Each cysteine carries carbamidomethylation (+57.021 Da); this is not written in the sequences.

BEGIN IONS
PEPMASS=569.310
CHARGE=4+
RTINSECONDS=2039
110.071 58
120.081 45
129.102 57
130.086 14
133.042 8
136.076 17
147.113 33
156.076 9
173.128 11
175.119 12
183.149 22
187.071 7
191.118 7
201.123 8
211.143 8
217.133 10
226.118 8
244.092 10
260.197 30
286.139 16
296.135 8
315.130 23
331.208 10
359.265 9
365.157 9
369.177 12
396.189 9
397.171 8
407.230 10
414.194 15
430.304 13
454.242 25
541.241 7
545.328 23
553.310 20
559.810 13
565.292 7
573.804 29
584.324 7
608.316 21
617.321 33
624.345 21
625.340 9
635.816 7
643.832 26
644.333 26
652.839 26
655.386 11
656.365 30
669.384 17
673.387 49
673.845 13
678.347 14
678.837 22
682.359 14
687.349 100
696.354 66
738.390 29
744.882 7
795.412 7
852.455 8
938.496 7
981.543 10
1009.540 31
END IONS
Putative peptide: PRAEVANLSAHSASPIQDAVLK
Posterior probability: 99%
Modifications: none; Elemental formula: C98H164N30O32; Calculated monoisotopic mass: 2273.2128 Da; Measured neutral mass: 2273.211 Da
Annotated peaks: y1 = 147.113 | y2 = 260.197 | y3 = 359.265 | y4 = 430.304 | y5 = 545.328 | y6 = 673.387 | b4 = 454.242 | b5 = 553.310 | b6 = 624.345 | b7 = 738.390 | b10 = 1009.540 | b11^2+ = 573.804 | b12^2+ = 617.321 | b13^2+ = 652.839 | b14^2+ = 696.354 | b15^2+ = 744.882 | y1-H2O = 129.102 | y1-NH3 = 130.086 | y6-NH3 = 656.365 | y17-H2O^2+ = 852.455 | b11-NH3^2+ = 565.292 | b12-H2O^2+ = 608.316 | b13-H2O^2+ = 643.832 | b14-H2O^2+ = 687.349 | a10 = 981.543 | int(LS-CO) = 173.128 | int(PI-CO) = 183.149 | int(DA) = 187.071 | int(LS) = 201.123 | int(PI) = 211.143 | int(QD) = 244.092 | int(DAV) = 286.139 | int(SAH) = 296.135 | int(QDA) = 315.130 | immonium H = 110.071 | b13-H2O^2+ isotope = 644.333

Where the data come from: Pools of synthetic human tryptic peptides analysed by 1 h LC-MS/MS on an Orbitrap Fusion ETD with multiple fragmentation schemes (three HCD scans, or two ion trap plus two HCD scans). Sample details: run type: standard. Precursor fragmentation: HCD. The sample consists of synthetic peptides.